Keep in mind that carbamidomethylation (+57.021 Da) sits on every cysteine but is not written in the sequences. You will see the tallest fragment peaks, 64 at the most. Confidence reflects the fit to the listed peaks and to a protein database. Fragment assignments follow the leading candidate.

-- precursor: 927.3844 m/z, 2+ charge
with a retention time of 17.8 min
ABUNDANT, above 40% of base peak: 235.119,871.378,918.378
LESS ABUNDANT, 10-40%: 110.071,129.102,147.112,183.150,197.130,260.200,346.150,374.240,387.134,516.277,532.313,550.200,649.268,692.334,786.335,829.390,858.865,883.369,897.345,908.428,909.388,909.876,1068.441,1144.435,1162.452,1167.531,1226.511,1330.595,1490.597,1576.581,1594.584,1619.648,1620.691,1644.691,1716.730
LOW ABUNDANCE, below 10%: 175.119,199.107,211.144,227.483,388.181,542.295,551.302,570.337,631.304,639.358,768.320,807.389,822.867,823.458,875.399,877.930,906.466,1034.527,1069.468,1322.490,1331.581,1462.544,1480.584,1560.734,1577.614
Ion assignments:
  110.071 imm(H)
  129.102 y(1)-H2O
  147.112 y(1)
  235.119 b(2)
  260.200 y(2)
  346.150 b(3)-H2O
  374.240 y(3)
  387.134 int. PEC
  532.313 y(5)
  550.200 int. PECY
  649.268 int. PECYV
  692.334 y(6)
  768.320 b(6)-H2O
  786.335 b(6)
  807.389 y(7)
  858.865 y(14)++
  908.428 y(8)
  918.378 p-H2O++
  1068.441 y(9)
  1144.435 b(9)-H2O
  1162.452 b(9)
  1167.531 y(10)
  1322.490 b(10)
  1330.595 y(11)
  1462.544 b(12)-H2O
  1490.597 y(12)
  1576.581 b(13)-H2O
  1594.584 b(13)
  1619.648 y(13)
  1716.730 y(14)
Top hit: HPECYVCTDCGTNLK, probability 0.99
Modifications: only the fixed ones | Molecular formula: C75H116N22O27S3 | Calculated monoisotopic mass: 1852.7542 Da | Cleavages seen: 13 of 14 | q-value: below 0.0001

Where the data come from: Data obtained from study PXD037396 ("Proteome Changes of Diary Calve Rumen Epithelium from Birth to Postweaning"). The analysed material came from Bos taurus. Experimental condition: strain: Holstein; material: rumen epithelium. Enzyme used for proteolysis: trypsin. Acquisition details: instrument Q Exactive HF, fragmentation HCD.